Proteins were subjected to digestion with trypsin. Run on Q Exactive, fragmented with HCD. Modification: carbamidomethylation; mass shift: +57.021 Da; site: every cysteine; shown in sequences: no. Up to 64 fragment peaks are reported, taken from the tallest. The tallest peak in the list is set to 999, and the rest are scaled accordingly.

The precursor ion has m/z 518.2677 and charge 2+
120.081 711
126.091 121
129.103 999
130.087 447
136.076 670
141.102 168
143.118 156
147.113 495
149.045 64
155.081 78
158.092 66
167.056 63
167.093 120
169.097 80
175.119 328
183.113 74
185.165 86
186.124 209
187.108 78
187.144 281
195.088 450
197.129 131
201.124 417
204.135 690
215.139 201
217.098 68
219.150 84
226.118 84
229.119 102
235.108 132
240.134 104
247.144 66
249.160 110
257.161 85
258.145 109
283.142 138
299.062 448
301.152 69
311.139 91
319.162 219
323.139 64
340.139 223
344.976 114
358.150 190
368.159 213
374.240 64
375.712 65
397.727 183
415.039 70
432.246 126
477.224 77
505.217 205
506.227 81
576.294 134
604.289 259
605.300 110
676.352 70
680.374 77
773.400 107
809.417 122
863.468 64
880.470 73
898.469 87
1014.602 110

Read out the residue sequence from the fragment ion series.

Converting the precursor at m/z 518.2677 (2+) to neutral mass gives 1034.521 Da.

Here is the y series, read from the C-terminus and starting from water plus a proton (19.018):
y1 147.113: +128.095 = K
y2 204.135: +57.022 = G
y3 319.162: +115.027 = D
y4 432.246: +113.084 = L/I
y? 898.469: +466.223 = residues not identified by this step
What remains between the final y ion and the whole peptide (MH+)? 137.06 = H

b ions: N-terminus first, starting mass one proton (1.007):
b2 195.088: +194.081 = a gap that may be G + H (this step gives no order)
b3 358.150: +163.062 = Y
b4 505.217: +147.067 = F
b5 604.289: +99.072 = V

From b 195.088, y 898.469 and the neutral mass: 57.02 = G

The matched peptide reads HGYFVLDGK and has a calculated mass of 1034.519 Da. Telling L from I takes more than these masses.

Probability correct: 0.99
Annotated peaks:
120.081,imm. F
129.103,y1-H2O
130.087,y1-NH3
136.076,imm. Y
147.113,y1
167.093,a2
186.124,y2-H2O
187.108,y2-NH3
195.088,b2
201.124,int LD-CO
204.135,y2
219.150,int FV-CO
229.119,int LD
247.144,int FV
283.142,int YF-CO
301.152,y3-H2O
311.139,int YF
319.162,y3
340.139,b3-H2O
358.150,b3
368.159,int GYF
432.246,y4
477.224,a4
505.217,b4
576.294,a5
604.289,b5
898.469,y8